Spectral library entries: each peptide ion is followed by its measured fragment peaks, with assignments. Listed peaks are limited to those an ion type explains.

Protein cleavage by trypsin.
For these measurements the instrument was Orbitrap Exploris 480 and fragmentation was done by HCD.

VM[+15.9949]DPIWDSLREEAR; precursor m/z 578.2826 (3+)
102.055	13	immonium E
104.053	18	immonium M
158.093	6	y1-NH3
159.092	8	immonium W
175.119	36	y1
183.113	17	b2-CH4SO
246.156	22	y2
247.110	20	b2
298.140	8	b3-CH4SO
362.139	14	b3
430.733	8	y7++
686.354	100	y11++
743.867	52	y12++
817.382	24	y13++
How sure: 99%

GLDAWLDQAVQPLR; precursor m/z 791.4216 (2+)
101.071	11	immonium Q
143.118	38	a2
159.091	25	immonium W
171.113	29	b2
175.119	28	y1
187.070	10	int(DA)
200.139	15	int(VQ-CO)
226.118	6	int(QP)
228.133	9	int(VQ)
244.092	6	int(DQ)
258.122	7	int(AW)
286.139	44	b3
300.155	23	int(LDA)
329.181	10	a4
357.176	29	b4
373.149	8	int(DAW)
385.255	69	y3
513.313	37	y4
515.257	20	a5
543.253	35	b5
612.383	24	y5
656.333	9	b6
683.424	26	y6
811.480	36	y7
926.505	90	y8
970.457	7	b9
1039.586	100	y9
1225.668	35	y10
How sure: 99%